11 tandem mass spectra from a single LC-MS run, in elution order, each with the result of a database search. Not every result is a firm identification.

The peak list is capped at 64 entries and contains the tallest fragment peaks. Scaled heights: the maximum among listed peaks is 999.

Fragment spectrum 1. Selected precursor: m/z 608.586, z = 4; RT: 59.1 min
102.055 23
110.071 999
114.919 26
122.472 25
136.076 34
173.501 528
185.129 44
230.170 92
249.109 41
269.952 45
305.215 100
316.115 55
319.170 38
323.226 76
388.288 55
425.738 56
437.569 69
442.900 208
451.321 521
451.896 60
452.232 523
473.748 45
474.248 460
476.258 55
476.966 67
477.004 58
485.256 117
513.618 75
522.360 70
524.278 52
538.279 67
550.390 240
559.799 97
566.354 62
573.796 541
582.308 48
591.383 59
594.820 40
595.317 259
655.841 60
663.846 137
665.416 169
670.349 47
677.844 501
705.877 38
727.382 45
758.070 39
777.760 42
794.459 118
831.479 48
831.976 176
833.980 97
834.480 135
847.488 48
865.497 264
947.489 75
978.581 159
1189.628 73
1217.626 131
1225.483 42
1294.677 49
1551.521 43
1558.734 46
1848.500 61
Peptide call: [TMTpro]-RNEQN[Deamidated]GAAAHVIAEDVK[TMTpro] (confidence 0.90) / [TMTpro]-RN[Deamidated]EQNGAAAHVIAEDVK[TMTpro] (confidence 0.05)
Same sequence; the site is what is uncertain.
Explained peaks, taking the likeliest candidate: {"immonium E": 102.06, "immonium H": 110.07, "internal-IA": 185.13, "tag ion": 305.22, "internal-AED": 316.12, "y_1+": 451.32, "b_10+++": 452.23, "b_5++": 474.25, "b_11+++": 485.26, "b_7++": 538.28, "y_2+": 550.39, "b_8++": 573.80, "y_3+": 665.42, "b_10++": 677.84, "b_11++": 727.38, "y_4+": 794.46, "y_5-H2O+": 847.49, "y_5+": 865.50, "b_5+": 947.49, "y_6+": 978.58, "a_9+": 1189.63, "b_9+": 1217.63}

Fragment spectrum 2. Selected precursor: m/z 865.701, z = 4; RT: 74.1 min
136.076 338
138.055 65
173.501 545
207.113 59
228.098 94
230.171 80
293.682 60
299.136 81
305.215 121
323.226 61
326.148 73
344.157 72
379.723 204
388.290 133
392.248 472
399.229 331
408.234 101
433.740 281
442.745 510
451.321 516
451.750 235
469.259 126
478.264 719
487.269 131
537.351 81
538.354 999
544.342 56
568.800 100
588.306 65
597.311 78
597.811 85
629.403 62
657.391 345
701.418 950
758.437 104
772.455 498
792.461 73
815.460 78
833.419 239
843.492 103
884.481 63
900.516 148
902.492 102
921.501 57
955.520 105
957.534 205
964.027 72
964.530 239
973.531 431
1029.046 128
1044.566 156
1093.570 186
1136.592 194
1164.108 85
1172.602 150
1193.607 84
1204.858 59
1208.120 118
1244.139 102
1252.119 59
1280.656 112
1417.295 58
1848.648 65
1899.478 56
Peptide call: [TMTpro]-SPPATGSAYGSSQK[TMTpro]EESAASGGAAYSK[TMTpro] isolated at M+1 (confidence 0.99)
Explained peaks: {"immonium Y": 136.08, "tag ion": 305.22, "b_1+": 392.25, "y_1+": 451.32, "y_2+": 538.35, "b_4+": 657.39, "y_3+": 701.42, "b_5+": 758.44, "y_4+": 772.46, "b_6+": 815.46, "y_5+": 843.49, "b_7-H2O+": 884.48, "y_6+": 900.52, "b_7+": 902.49, "b_8-H2O+": 955.52, "y_7+": 957.53, "b_14++": 964.53, "b_8+": 973.53, "b_15++": 1029.05, "y_8+": 1044.57, "b_16++": 1093.57, "b_9+": 1136.59, "b_18++": 1172.60, "b_10+": 1193.61, "b_19++": 1208.12, "b_11+": 1280.66}

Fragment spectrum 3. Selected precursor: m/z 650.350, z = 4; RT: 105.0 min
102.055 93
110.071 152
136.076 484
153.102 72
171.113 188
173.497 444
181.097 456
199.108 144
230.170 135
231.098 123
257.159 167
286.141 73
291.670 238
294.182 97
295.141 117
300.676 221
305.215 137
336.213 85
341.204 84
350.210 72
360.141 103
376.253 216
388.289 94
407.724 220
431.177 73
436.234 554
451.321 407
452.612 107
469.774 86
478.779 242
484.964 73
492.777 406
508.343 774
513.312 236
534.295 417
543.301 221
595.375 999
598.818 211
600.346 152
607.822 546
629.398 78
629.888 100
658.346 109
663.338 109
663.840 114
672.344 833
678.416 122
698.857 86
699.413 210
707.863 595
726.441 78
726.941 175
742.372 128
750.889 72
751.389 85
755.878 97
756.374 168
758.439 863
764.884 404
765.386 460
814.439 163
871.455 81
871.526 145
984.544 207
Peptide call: [TMTpro]-AHSVN[Deamidated]GITEEANPTIYSGK[TMTpro] isolated at M+1 (confidence 0.90)
Explained peaks: {"immonium E": 102.06, "immonium H": 110.07, "immonium Y": 136.08, "internal-GI": 171.11, "internal-PT-H2O": 181.10, "internal-PT": 199.11, "internal-TE": 231.10, "b_2++": 257.16, "internal-N[Deamidated]GI": 286.14, "b_3-H2O++": 291.67, "b_3++": 300.68, "tag ion": 305.22, "b_4-H2O++": 341.20, "b_4++": 350.21, "internal-TEE": 360.14, "b_1+": 376.25, "b_5++": 407.72, "internal-TEEA": 431.18, "b_6++": 436.23, "y_1+": 451.32, "b_7++": 492.78, "y_2+": 508.34, "b_2+": 513.31, "b_8-H2O++": 534.30, "b_8++": 543.30, "y_3+": 595.38, "b_9-H2O++": 598.82, "b_3+": 600.35, "b_9++": 607.82, "b_10-H2O++": 663.34, "b_10-H2O++ iso1": 663.84, "b_10++": 672.34, "b_11-H2O++": 698.86, "b_4+": 699.41, "b_11++": 707.86, "b_12-H2O++": 755.88, "b_12-NH3++": 756.37, "y_4+": 758.44, "b_12++": 764.88, "b_12++ iso1": 765.39, "b_5+": 814.44, "b_6+": 871.46, "y_5+": 871.53, "b_7+": 984.54}

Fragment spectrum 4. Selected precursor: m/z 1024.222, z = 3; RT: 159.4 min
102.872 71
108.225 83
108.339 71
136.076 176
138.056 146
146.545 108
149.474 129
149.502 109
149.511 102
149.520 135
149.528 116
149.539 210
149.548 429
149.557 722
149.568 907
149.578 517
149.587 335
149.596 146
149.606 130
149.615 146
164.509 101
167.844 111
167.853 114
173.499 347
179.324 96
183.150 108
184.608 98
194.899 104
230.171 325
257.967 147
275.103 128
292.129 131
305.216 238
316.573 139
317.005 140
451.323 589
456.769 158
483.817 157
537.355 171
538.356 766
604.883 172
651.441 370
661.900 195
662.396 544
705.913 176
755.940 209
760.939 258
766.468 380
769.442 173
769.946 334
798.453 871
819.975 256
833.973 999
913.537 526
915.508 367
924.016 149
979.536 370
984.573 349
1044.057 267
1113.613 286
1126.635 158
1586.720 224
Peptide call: [TMTpro]-K[TMTpro]QTIEN[Deamidated]SQGAYQEAFDISK[TMTpro] (confidence 0.98)
Explained peaks: {"immonium Y": 136.08, "internal-YQ": 292.13, "tag ion": 305.22, "y_1+": 451.32, "b_3++": 483.82, "y_2+": 538.36, "b_5++": 604.88, "y_3+": 651.44, "b_6++": 662.40, "b_7++": 705.91, "b_8-H2O++": 760.94, "y_4+": 766.47, "b_8++": 769.95, "b_9++": 798.45, "b_10++": 833.97, "y_5+": 913.54, "b_11++": 915.51, "b_12++": 979.54, "y_6+": 984.57, "b_13++": 1044.06, "y_7+": 1113.61}

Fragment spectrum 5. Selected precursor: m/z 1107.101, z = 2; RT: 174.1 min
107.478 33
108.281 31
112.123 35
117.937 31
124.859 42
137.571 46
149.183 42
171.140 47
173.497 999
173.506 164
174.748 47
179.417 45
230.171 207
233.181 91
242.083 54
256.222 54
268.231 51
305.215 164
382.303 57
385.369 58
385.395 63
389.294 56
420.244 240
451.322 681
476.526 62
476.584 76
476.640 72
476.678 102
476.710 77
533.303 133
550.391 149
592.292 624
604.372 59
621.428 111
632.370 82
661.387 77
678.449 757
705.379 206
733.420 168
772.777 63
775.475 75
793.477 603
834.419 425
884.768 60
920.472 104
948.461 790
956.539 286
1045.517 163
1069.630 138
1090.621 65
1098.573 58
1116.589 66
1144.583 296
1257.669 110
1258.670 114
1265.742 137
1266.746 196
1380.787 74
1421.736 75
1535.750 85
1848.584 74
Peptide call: [TMTpro]-DGDLENPVLYN[Deamidated]GAVK[TMTpro] (confidence 0.99)
Explained peaks: {"tag ion": 305.22, "b_1+": 420.24, "y_1+": 451.32, "y_2+": 550.39, "b_3+": 592.29, "y_3+": 621.43, "y_4+": 678.45, "b_4+": 705.38, "y_5+": 793.48, "b_5+": 834.42, "a_6+": 920.47, "b_6+": 948.46, "y_6+": 956.54, "b_7+": 1045.52, "y_7+": 1069.63, "a_8+": 1116.59, "b_8+": 1144.58, "b_9+": 1257.67, "b_9+ iso1": 1258.67, "y_9+": 1265.74, "y_9+ iso1": 1266.75, "b_11+": 1535.75}

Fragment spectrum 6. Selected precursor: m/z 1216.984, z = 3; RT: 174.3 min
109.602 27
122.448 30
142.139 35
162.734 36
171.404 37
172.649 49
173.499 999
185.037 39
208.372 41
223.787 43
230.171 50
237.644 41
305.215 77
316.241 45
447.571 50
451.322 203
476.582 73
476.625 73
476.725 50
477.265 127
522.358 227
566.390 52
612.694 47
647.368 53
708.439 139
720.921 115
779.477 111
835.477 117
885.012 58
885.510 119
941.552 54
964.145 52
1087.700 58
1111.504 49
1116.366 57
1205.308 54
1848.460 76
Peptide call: [TMTpro]-GDVAFVK[TMTpro]DQTVIQNTDGNNNEAWAK[TMTpro] isolated at M+2 (confidence 0.80)
Explained peaks: {"tag ion": 305.22, "y_1+": 451.32, "b_2+": 477.27, "y_2+": 522.36, "b_4+": 647.37, "y_3+": 708.44, "b_8++": 720.92, "y_4+": 779.48, "b_10++": 835.48, "b_11++": 885.01, "b_11++ iso1": 885.51, "b_12++": 941.55}

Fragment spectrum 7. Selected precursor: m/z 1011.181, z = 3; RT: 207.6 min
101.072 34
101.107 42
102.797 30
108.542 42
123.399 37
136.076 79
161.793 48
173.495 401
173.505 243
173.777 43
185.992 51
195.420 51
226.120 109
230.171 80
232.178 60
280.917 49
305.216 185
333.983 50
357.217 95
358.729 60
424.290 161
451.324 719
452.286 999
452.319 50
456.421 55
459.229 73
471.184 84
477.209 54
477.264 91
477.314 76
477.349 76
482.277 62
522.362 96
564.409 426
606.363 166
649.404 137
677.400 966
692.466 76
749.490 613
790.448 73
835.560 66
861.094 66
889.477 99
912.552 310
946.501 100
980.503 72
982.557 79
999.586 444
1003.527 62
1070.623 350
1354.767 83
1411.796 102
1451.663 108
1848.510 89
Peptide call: [TMTpro]-FPGAPN[Deamidated]GGGSSC[Carbamidomethyl]GPAGGGGLASYGQLK[TMTpro] isolated at M+1 (confidence 0.90)
Explained peaks: {"immonium Q": 101.07, "immonium Y": 136.08, "internal-PGA": 226.12, "tag ion": 305.22, "a_1+": 424.29, "y_1+": 451.32, "b_1+": 452.29, "internal-PN[Deamidated]GGGS": 471.18, "y_2+": 564.41, "b_3+": 606.36, "a_4+": 649.40, "b_4+": 677.40, "y_3+": 692.47, "y_4+": 749.49, "y_14++": 790.45, "b_6+": 889.48, "y_5+": 912.55, "b_7+": 946.50, "y_6-NH3+": 982.56, "y_6+": 999.59, "b_8+": 1003.53, "y_7+": 1070.62, "y_11+": 1354.77, "y_12+": 1411.80, "b_13+": 1451.66}

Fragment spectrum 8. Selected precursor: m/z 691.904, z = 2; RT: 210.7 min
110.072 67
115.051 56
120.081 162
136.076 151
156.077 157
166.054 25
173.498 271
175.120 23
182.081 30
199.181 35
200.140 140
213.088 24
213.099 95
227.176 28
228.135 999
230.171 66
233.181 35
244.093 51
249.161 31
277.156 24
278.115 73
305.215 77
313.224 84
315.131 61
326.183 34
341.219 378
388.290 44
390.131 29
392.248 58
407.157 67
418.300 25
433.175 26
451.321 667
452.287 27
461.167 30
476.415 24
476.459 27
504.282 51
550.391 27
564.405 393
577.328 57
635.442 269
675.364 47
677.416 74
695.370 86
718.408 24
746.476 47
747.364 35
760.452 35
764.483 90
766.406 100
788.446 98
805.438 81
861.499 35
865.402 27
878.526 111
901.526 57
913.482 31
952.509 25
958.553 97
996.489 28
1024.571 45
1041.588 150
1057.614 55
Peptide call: [TMTpro]-SPEGLLGVLGH (confidence 0.90)
Explained peaks: {"immonium H": 110.07, "y_1+": 156.08, "y_2+": 213.10, "tag ion": 305.22, "y_3+": 326.18, "b_1+": 392.25, "b_4+": 675.36, "a_5+": 760.45, "b_5+": 788.45, "b_6+": 901.53, "b_7+": 958.55, "b_8+": 1057.61}

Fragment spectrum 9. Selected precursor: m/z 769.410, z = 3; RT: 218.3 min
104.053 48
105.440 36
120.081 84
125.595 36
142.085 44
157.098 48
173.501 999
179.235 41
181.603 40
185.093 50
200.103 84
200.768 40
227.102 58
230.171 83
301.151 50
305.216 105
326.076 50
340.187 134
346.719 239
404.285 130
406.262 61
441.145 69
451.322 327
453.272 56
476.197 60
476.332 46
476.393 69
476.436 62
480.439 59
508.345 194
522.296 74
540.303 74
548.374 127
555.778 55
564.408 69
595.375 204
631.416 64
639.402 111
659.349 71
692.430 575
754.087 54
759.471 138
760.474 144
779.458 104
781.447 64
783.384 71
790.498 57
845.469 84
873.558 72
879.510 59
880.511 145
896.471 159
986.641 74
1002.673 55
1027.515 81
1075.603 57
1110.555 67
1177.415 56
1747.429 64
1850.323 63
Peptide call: IPEISIQDMTAQVTSPSGK[TMTpro] (confidence 0.99)
Explained peaks: {"immonium M": 104.05, "internal-TAQ": 301.15, "tag ion": 305.22, "b_3+": 340.19, "y_4++": 346.72, "y_1+": 451.32, "b_4+": 453.27, "y_2+": 508.35, "b_5-H2O+": 522.30, "b_5+": 540.30, "y_3+": 595.38, "y_4+": 692.43, "y_5+": 779.46, "b_7+": 781.45, "y_6+": 880.51, "b_8+": 896.47, "b_9+": 1027.52, "b_10-H2O+": 1110.56}

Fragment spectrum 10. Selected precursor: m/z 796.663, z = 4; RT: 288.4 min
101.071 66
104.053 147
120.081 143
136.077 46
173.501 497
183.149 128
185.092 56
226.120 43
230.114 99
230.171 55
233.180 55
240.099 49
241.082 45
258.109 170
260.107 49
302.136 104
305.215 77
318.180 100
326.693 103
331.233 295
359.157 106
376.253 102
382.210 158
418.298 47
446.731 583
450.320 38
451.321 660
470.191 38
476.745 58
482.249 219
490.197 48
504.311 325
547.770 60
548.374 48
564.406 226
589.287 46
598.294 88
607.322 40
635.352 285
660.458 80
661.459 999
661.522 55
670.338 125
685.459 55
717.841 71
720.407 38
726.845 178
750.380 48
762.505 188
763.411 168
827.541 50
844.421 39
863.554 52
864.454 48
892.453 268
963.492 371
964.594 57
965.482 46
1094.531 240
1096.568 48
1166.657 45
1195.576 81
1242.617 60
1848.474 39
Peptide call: [TMTpro]-AQMQEAM[Oxidation]TQEVSDVFSDTTTPIK[TMTpro] isolated at M+2 (confidence 0.85)
Explained peaks: {"immonium Q": 101.07, "immonium M": 104.05, "immonium F": 120.08, "internal-TQ": 230.11, "internal-QE-H2O": 240.10, "internal-QE": 258.11, "internal-QM": 260.11, "internal-VSD": 302.14, "tag ion": 305.22, "y_3++": 331.23, "internal-TQE": 359.16, "b_1+": 376.25, "y_1+": 451.32, "b_2+": 504.31, "y_2+": 564.41, "b_3+": 635.35, "y_3+": 661.46, "y_4+": 762.51, "b_4+": 763.41, "y_5+": 863.55, "a_5+": 864.45, "b_5+": 892.45, "b_6+": 963.49, "y_6+": 964.59, "y_8+": 1166.66}

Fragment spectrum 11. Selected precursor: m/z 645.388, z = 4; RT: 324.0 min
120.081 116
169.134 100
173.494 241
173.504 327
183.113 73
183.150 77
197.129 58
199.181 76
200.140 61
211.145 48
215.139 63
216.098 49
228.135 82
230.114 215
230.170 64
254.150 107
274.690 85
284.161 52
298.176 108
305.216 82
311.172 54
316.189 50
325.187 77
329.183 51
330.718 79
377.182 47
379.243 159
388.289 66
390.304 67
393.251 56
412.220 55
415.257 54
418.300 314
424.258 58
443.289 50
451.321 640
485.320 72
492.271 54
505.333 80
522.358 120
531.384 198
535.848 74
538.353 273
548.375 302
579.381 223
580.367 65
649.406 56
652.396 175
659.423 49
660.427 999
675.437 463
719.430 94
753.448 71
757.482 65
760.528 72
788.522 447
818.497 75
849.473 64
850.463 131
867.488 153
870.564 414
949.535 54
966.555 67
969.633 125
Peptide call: [TMTpro]-LLEPLVTQVTTLVNTNSK[TMTpro] (confidence 0.95)
Explained peaks: {"internal-PL-CO": 183.15, "internal-TL-H2O": 197.13, "internal-QV-CO": 200.14, "internal-PL": 211.15, "internal-TL": 215.14, "internal-NT": 216.10, "internal-QV": 228.14, "internal-TQ": 230.11, "internal-TTL-H2O": 298.18, "tag ion": 305.22, "internal-VTQ-H2O": 311.17, "internal-TTL": 316.19, "internal-VTQ": 329.18, "a_1+": 390.30, "internal-VTTL": 415.26, "b_1+": 418.30, "y_1+": 451.32, "b_2+": 531.38, "y_2+": 538.35, "y_3+": 652.40, "b_3+": 660.43, "y_4+": 753.45, "b_4+": 757.48, "y_5-H2O+": 849.47, "y_5-NH3+": 850.46, "y_5+": 867.49, "b_5+": 870.56, "y_6-NH3+": 949.54, "y_6+": 966.56, "b_6+": 969.63}

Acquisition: The sample was prepared from Mus musculus. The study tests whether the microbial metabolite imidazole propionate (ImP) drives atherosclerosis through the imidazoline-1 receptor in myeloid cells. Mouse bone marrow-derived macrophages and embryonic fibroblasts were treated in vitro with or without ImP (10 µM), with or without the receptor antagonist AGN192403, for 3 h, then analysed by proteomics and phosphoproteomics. The digest was prepared with trypsin. Which instrument and fragmentation? Orbitrap Fusion and HCD.